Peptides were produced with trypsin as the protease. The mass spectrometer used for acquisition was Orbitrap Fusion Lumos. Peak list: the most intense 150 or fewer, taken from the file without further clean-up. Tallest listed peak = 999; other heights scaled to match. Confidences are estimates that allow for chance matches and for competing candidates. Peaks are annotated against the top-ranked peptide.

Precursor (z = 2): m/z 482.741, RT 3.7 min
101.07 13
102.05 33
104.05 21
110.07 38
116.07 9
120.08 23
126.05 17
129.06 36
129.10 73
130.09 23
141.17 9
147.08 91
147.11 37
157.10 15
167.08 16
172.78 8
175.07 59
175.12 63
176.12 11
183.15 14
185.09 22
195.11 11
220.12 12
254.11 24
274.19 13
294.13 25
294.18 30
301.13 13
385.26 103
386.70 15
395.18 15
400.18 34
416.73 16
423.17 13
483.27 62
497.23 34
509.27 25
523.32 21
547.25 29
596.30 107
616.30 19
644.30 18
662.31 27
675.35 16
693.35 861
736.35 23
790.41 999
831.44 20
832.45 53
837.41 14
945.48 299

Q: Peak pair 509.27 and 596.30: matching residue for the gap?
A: With a residue mass of 87.03, serine (S) matches the gap of 87.03.

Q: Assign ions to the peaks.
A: y1 +K 147.11, y2 +F 294.18, y4 +SQ 509.27, y5 +S 596.30, y6 +P 693.35, y7 +P 790.41, b2 +SS 175.07, y1-H2O 129.10, y1-NH3 130.09, y6-H2O 675.35, y7-H2O^2 386.70, b3-H2O 254.11, a2 147.08, internal SP-CO 157.10, internal SP-H2O 167.08, internal SP 185.09, internal PP 195.11, internal PSSQ 400.18, internal PPSSQ 497.23, internal PSSQF 547.25, internal PPSSQF 644.30, imm. Q 101.07, imm. F 120.08

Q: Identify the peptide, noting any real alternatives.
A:
#1 SSPPSSQFK - near certain, 99%

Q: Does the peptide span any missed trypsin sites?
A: None present.